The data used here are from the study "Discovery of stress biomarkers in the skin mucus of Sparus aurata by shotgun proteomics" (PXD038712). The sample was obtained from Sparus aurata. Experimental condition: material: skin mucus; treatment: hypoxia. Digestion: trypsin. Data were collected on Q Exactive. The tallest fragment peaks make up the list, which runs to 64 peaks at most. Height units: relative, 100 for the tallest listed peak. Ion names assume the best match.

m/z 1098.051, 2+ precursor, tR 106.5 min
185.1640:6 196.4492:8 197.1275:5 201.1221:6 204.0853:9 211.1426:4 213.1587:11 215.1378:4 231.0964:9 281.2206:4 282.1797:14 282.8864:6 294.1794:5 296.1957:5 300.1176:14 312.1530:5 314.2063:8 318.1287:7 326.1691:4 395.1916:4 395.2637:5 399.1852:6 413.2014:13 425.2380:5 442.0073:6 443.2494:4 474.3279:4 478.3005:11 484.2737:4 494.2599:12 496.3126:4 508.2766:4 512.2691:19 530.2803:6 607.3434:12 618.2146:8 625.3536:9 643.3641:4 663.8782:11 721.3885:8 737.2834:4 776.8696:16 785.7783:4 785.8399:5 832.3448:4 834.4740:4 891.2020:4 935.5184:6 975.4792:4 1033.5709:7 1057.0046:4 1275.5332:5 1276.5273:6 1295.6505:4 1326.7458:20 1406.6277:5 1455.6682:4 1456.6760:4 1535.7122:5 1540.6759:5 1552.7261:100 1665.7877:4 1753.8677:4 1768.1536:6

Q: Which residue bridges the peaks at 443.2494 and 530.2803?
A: The step is 87.0309; serine (S) has residue mass 87.0320 and matches it.

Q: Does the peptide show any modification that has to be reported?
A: Yes, the peptide is modified: carbamidomethylation on C8 and carbamidomethylation on C15.

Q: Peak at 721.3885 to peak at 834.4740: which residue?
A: The step is 113.0855; leucine or isoleucine (L/I) has residue mass 113.0841 and matches it.

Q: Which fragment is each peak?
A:
mz,ion
1552.7261,y(14)
512.2691,b(5)-18
776.8696,y(14)(2+)
300.1176,int TES-18
213.1587,b(2)
231.0964,int TE
625.3536,b(6)-18
721.3885,y(6)
314.2063,b(3)
618.2146,int PC[Carbamidomethyl]GSTD
318.1287,int TES
530.2803,b(5)
185.1640,a(2)
935.5184,y(8)
201.1221,int SI
296.1957,b(3)-18
425.2380,b(4)-18
197.1275,int LT-18
1535.7122,y(14)-17
443.2494,b(4)
1295.6505,y(12)
1456.6760,y(13) M+1
215.1378,int LT
834.4740,y(7)
643.3641,b(6)
211.1426,int IP
1455.6682,y(13)
474.3279,y(4)

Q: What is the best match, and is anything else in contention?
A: VLTESIPC[Carbamidomethyl]GSTDTIC[Carbamidomethyl]STIIK [0.99]

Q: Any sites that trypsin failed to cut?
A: The peptide contains none.